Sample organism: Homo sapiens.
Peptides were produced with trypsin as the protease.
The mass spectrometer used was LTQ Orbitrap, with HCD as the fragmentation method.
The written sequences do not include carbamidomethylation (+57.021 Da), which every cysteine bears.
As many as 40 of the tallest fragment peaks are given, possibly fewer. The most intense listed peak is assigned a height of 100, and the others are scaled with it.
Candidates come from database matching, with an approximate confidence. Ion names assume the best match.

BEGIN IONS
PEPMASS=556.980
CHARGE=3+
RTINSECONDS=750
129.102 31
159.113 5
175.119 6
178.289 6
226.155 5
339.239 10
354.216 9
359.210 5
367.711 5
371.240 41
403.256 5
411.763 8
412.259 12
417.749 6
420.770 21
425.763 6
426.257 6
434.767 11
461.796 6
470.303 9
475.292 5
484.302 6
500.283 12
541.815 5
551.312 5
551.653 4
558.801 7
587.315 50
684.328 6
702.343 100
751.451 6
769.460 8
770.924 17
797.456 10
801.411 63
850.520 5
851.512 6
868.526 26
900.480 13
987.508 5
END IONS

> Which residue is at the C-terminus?
R = arginine.

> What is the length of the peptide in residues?
It contains 15 residues.

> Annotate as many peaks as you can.
| m/z | ion |
|---|---|
| 175.119 | y1 +R |
| 371.240 | y3 +PV |
| 500.283 | y4 +E |
| 587.315 | y5 +S |
| 702.343 | y6 +D |
| 801.411 | y7 +V |
| 900.480 | y8 +V |
| 987.508 | y9 +S |
| 770.924 | y14++ |
| 226.155 | b2 +KP |
| 339.239 | b3 +L |
| 769.460 | b7 |
| 868.526 | b8 +V |
| 434.767 | b8++ |
| 484.302 | b9++ +V |
| 541.815 | b10++ +D |
| 354.216 | y3-NH3 |
| 684.328 | y6-H2O |
| 751.451 | b7-H2O |
| 850.520 | b8-H2O |
| 425.763 | b8-H2O++ |
| 426.257 | b8-NH3++ |
| 475.292 | b9-H2O++ |
| 551.312 | precursor-NH3+++ |

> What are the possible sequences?
KPLKNTSVVDSEPVR, 99%

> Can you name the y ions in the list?
y1, y3, y4, y5, y6, y7, y8, y9 and y14.

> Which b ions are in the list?
b2, b3, b7, b8, b9 and b10.